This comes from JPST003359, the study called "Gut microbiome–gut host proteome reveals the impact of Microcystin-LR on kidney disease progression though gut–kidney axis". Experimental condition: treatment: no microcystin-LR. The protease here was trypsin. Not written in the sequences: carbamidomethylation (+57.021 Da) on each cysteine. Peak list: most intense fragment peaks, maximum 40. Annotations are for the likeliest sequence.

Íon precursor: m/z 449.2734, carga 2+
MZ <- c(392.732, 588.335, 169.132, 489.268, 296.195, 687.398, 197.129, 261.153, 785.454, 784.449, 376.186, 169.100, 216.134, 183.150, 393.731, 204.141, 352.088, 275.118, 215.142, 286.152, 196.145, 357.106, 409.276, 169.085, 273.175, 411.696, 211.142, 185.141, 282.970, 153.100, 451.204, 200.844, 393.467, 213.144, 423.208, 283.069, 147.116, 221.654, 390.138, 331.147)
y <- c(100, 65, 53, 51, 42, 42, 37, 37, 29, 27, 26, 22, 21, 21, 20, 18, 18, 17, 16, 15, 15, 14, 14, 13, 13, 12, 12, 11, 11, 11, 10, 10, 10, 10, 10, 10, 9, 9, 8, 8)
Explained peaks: y3 +GGK 261.153, y4 +D 376.186, y5 +L 489.268, y6 +V 588.335, y7 +V 687.398, y8 +P 784.449, y8++ 392.732, b2 +LP 211.142, b4 +VV 409.276, y6-NH3++ 286.152, a2 183.150, PV-CO internal 169.132, PV internal 197.129, PVV internal 296.195
First choice: LPVVLDGGK
Match probability: 99%
Modified residues: none
Molecular formula: C41H72N10O12
Monoisotopic mass: 896.5331 Da
Mass error: -1.0 ppm
Matched intensity: 60%
Order not fixed by the main ion series: G7-K9